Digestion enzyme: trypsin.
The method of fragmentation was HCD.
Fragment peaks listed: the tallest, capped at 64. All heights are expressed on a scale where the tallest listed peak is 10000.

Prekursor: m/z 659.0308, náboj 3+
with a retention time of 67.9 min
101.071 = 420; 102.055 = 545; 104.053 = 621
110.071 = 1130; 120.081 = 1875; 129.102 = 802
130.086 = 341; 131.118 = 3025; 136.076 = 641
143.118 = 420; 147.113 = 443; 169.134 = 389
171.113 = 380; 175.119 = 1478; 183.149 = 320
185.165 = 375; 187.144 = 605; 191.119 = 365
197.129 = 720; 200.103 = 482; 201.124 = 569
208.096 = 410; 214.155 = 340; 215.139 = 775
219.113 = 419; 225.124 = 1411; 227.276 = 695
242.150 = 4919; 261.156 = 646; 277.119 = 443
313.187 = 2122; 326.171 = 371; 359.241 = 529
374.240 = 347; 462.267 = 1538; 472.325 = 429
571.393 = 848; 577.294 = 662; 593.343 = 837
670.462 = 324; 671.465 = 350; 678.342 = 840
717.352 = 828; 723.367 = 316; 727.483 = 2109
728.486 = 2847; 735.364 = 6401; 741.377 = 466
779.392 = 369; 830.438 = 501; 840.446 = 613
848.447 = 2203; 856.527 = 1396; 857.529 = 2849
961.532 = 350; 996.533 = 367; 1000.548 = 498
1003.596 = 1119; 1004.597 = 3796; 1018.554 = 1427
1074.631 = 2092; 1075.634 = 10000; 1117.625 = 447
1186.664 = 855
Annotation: 102.055 -> immonium E | 175.119 -> y1 | 187.144 -> a2 | 197.129 -> b2-H2O | 215.139 -> b2 | 326.171 -> b3-H2O | 462.267 -> y4 | 577.294 -> y5 | 678.342 -> y6 | 717.352 -> y7-H2O | 735.364 -> y7 | 741.377 -> b8-H2O | 830.438 -> y8-H2O | 840.446 -> b9-H2O | 848.447 -> y8 | 961.532 -> y9 | 996.533 -> b11-H2O | 1000.548 -> y10-H2O | 1018.554 -> y10 | 1117.625 -> y11
Top candidate: LTEAGVTSVVGLLGTDSISR, 99%
Monoisotopic mass: 1974.0633 Da | Intensity explained: 28% | Backbone bonds with an ion: 10 of 19 | Observed mass: 1974.071 Da
Probably mixed in: LQAFEGVVIAIR/2 at m/z 658.39, with 242.150 -> b2 | 313.187 -> b3 | 359.241 -> y3 | 472.325 -> y4 | 571.393 -> y5 | 670.462 -> y6 | 727.483 -> y7 | 856.527 -> y8 | 1003.596 -> y9 | 1074.631 -> y10